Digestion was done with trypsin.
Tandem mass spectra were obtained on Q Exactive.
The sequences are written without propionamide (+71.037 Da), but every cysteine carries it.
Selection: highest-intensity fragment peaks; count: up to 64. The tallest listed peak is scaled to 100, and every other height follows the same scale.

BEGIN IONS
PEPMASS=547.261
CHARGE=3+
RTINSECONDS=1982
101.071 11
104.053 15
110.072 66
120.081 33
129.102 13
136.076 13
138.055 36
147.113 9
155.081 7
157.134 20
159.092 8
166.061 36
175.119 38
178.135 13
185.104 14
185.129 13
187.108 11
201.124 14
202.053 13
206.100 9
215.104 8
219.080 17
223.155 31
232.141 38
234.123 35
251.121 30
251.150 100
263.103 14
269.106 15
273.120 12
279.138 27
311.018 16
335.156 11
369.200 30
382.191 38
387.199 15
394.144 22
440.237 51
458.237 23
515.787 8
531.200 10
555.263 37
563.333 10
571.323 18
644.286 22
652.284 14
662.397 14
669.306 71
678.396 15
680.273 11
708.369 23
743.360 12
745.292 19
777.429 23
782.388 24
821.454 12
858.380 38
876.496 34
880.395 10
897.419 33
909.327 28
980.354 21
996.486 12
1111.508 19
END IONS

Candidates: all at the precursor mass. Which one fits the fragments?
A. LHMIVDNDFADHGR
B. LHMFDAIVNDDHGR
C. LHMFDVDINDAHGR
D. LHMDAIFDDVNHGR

LHMFDVDINDAHGR, listed as C. b and y ions matched in the spectrum: 7 for A, 9 for B, 17 for C and 6 for D.

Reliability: 99%
Annotation:
  175.12 y1 +R
  232.14 y2 +G
  369.20 y3 +H
  185.10 y3++
  440.24 y4 +A
  555.26 y5 +D
  669.31 y6 +N
  335.16 y6++
  782.39 y7 +I
  897.42 y8 +D
  996.49 y9 +V
  1111.51 y10 +D
  251.15 b2 +LH
  382.19 b3 +M
  644.29 b5 +FD
  743.36 b6 +V
  858.38 b7 +D
  652.28 y6-NH3
  880.40 y8-NH3
  223.16 a2
  187.11 int DV-CO
  215.10 int DV
  263.10 int FD
  269.11 int HM
  394.14 int MFD
  531.20 int HMFD
  104.05 immonium M
  110.07 immonium H
  120.08 immonium F
Probably co-isolated: AM[Oxidation]VDVFLQR/2 at m/z 547.79, with b2 219.08, y4 563.33, y5 662.40, y6 777.43, y7 876.50